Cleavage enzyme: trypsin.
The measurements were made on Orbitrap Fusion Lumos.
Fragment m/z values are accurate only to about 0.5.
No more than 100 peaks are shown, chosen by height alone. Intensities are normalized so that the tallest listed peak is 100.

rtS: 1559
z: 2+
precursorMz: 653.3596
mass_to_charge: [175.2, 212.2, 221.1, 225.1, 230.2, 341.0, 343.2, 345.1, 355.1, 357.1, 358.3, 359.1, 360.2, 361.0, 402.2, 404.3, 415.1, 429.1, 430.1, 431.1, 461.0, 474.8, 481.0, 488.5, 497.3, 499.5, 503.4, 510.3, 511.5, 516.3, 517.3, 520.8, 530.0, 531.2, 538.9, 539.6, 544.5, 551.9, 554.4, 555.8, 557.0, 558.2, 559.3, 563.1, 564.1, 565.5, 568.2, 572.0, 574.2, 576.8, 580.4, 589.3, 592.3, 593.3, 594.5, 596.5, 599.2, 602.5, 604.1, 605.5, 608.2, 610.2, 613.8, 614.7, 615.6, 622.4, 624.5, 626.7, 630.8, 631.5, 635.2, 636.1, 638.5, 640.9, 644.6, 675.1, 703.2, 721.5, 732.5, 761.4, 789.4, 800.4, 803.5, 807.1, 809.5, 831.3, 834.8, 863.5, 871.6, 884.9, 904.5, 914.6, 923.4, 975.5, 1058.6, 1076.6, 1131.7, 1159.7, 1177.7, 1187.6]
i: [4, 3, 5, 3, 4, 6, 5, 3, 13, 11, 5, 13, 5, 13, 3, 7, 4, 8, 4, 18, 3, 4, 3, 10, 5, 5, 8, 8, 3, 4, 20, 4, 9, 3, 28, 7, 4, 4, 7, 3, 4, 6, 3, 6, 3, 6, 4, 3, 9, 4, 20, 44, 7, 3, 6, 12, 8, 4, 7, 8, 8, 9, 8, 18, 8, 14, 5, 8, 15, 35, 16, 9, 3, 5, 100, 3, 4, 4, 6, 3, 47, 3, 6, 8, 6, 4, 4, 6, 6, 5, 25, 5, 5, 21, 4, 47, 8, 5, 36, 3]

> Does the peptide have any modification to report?
No.

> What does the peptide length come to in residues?
Residue count: 12.

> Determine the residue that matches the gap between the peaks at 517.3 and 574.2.
The interval measures 56.9 and matches glycine (G), residue mass 57.0.

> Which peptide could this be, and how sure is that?
KTTADGTKVTQR
Assignment confidence: very strong, 99%

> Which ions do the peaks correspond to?
m/z 175.2: y_1
m/z 212.2: b_2-H2O
m/z 230.2: b_2
m/z 402.2: b_4
m/z 404.3: y_3
m/z 488.5: y_9^2
m/z 503.4: y_4
m/z 517.3: b_5
m/z 530.0: y_10-H2O^2
m/z 538.9: y_10^2
m/z 574.2: b_6
m/z 580.4: y_11-H2O^2
m/z 589.3: y_11^2
m/z 631.5: y_5
m/z 644.6: precursor-H2O^2
m/z 732.5: y_6
m/z 789.4: y_7
m/z 803.5: b_8
m/z 904.5: y_8
m/z 975.5: y_9
m/z 1058.6: y_10-H2O
m/z 1076.6: y_10
m/z 1131.7: b_11
m/z 1159.7: y_11-H2O
m/z 1177.7: y_11